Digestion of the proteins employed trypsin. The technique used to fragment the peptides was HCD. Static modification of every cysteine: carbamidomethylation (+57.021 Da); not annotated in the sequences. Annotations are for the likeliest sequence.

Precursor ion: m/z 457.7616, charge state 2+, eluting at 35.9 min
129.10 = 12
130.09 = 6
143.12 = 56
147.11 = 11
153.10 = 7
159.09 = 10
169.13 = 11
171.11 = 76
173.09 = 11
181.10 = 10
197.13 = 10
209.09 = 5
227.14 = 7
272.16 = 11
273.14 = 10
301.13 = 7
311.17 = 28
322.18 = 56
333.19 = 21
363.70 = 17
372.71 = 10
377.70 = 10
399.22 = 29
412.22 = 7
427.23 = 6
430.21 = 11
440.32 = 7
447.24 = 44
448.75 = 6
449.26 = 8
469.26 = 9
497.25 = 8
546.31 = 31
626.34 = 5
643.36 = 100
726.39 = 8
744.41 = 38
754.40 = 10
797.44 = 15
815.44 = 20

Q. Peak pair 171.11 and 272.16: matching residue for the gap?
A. gap=101.05; residue=threonine (T); residue mass=101.05

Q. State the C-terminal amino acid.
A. Lysine, written K.

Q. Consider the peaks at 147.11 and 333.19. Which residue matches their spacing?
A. The spacing of 186.08 matches tryptophan (W), whose residue mass is 186.08.

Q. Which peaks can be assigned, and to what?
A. y1 +K 147.11, y2 +W 333.19, y3 +N 447.24, y4 +V 546.31, y5 +P 643.36, y5^2 322.18, y6 +T 744.41, y6^2 372.71, b1 +[Acetyl]-K 171.11, b2 +T 272.16, y1-H2O 129.10, y1-NH3 130.09, y3-NH3 430.21, y5-NH3 626.34, y6-H2O 726.39, y6-H2O^2 363.70, a1 143.12, precursor-H2O^2 448.75, int PV-CO 169.13, int PV 197.13, int NW-CO 273.14, int NW 301.13, int PVN 311.17, int TPVN 412.22, int PVNW 497.25, imm W 159.09

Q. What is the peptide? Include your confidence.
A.
#1 [Acetyl]-KTPVNWK: very strong, 99%

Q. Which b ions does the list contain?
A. b1 and b2.

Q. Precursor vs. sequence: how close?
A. Calculation gives m/z 457.7584, hence an error of +7.1 ppm.

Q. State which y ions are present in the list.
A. y1, y2, y3, y4, y5 and y6.